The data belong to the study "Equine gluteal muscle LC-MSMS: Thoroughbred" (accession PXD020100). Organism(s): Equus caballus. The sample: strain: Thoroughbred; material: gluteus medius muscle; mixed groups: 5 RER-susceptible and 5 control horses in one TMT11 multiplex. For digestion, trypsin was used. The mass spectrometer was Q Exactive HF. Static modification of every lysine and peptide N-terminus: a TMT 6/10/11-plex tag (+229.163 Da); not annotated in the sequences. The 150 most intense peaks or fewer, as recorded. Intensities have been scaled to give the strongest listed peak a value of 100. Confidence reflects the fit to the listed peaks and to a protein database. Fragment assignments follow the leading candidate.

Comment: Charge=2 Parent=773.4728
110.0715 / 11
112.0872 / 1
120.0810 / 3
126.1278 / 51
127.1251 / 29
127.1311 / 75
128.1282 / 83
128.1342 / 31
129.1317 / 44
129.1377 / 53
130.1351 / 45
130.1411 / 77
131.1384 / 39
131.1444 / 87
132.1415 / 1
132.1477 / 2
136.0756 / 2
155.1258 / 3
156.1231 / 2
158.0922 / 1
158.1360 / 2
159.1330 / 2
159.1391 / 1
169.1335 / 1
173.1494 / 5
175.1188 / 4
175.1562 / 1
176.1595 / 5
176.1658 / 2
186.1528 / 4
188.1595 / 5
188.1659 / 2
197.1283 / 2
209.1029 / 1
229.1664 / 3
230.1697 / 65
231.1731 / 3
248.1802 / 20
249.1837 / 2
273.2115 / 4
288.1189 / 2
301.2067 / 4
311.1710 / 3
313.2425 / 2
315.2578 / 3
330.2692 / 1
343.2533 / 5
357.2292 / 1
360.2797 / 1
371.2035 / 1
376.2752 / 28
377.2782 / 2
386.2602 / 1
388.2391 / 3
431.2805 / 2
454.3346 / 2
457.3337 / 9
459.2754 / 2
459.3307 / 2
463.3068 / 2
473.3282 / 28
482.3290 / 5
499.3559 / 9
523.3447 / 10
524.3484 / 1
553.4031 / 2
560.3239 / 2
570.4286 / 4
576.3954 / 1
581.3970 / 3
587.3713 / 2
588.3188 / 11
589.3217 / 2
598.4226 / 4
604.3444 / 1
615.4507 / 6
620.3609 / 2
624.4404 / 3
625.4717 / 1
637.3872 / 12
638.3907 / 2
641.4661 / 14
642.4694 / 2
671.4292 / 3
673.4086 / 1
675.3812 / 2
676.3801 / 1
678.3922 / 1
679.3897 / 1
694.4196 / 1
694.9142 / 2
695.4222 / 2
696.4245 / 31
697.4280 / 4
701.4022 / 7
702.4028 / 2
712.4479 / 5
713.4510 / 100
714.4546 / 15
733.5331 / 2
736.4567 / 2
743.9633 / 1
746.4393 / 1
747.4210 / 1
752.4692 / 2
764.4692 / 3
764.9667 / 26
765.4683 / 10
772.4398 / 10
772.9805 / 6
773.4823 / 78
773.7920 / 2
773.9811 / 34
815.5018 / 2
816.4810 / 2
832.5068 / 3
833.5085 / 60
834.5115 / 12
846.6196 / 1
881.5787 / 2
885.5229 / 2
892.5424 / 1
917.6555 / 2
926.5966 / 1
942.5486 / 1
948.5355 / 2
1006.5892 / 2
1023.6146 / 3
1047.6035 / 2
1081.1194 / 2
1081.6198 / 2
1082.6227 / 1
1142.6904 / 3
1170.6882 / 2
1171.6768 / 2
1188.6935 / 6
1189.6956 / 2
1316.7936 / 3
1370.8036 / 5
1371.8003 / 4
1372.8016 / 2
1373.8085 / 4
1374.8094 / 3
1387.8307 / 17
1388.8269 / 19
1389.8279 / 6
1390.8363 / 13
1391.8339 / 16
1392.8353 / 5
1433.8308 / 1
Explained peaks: 112.09 = R-NH3 immonium, 120.08 = F immonium, 126.13 = reporter, 127.13 = reporter, 127.13 = reporter, 128.13 = reporter, 128.13 = reporter, 129.13 = reporter, 129.14 = reporter, 130.14 = reporter, 130.14 = reporter, 131.14 = reporter, 131.14 = reporter, 132.14 = reporter 13C, 132.15 = reporter 13C, 169.13 = internal PV-CO, 197.13 = internal PV, 230.17 = tag ion, 231.17 = tag ion 13C, 311.17 = internal PVN, 315.26 = a1, 343.25 = b1, 357.23 = b4^2, 371.20 = internal RVD, 376.28 = y1, 377.28 = y1 13C, 482.33 = b2-NH3, 499.36 = b2, 523.34 = y2, 524.35 = y2 13C, 570.43 = a3, 581.40 = b3-NH3, 598.42 = b3, 620.36 = y3-NH3, 637.39 = y3, 638.39 = y3 13C, 696.42 = b4-NH3, 697.43 = b4-NH3 13C, 713.45 = b4, 714.45 = b4 13C, 736.46 = y4, 764.47 = precursor-H2O^2, 764.97 = precursor-NH3^2, 765.47 = precursor-NH3^2 13C, 773.48 = precursor^2, 773.98 = precursor^2 13C, 816.48 = y5-NH3, 833.51 = y5, 834.51 = y5 13C, 892.54 = b6-NH3, 948.54 = y6, 1006.59 = b7-NH3, 1023.61 = b7, 1047.60 = y7, 1142.69 = a8, 1170.69 = b8
Matches:
* LRVDPVNFK: 0.99
Modified residues: only the fixed ones
Formula: C66[13C]8H122N16[15N]2O17
Monoisotopic mass: 1544.9444 Da
Precursor error: -8.7 ppm
Bonds covered: 8 of 8
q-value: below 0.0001
Residues the ladder does not order: none